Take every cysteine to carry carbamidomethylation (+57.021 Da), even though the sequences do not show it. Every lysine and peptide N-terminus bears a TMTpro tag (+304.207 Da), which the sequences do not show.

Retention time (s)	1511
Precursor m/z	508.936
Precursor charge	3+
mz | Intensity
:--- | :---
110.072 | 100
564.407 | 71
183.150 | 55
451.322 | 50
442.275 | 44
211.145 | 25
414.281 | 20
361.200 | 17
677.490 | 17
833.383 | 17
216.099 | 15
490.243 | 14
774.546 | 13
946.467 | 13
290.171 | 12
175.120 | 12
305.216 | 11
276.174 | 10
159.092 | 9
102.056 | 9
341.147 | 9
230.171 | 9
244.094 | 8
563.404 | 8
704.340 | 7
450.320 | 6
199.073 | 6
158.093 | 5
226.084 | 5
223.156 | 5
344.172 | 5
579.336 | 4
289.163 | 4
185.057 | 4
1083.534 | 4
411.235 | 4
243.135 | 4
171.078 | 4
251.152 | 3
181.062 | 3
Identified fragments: y1 +R = 175.120; y2 +W = 361.200; y3 +E = 490.243; y5 +VD = 704.340; y6 +E = 833.383; y7 +L = 946.467; y8 +H = 1083.534; b1 +H = 442.275; b2 +H = 579.336; b2^2 = 290.171; b4^2 +LE = 411.235; y1-NH3 = 158.093; y2-NH3 = 344.172; a1 = 414.281; int HL-CO = 223.156; int LE = 243.135; int HL = 251.152; immonium E = 102.056; immonium H = 110.072; immonium W = 159.092; intact tag = 305.216
Suggested sequence: HHLEVDEWR
Est. probability: 0.99
Formula: C62[13C]7H102N18[15N]2O19
Calculated mass: 1523.7806 Da
Share of listed intensity explained: 50%
Cleavages seen: 7 of 8
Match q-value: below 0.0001
Species: Mus musculus
Order taken from the database: V5-D6

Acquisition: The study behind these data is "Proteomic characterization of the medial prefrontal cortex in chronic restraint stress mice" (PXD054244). Sample: Mus musculus. The sample: material: medial prefrontal cortex. Digestion of the proteins employed trypsin. MS instrument: Orbitrap Fusion Lumos.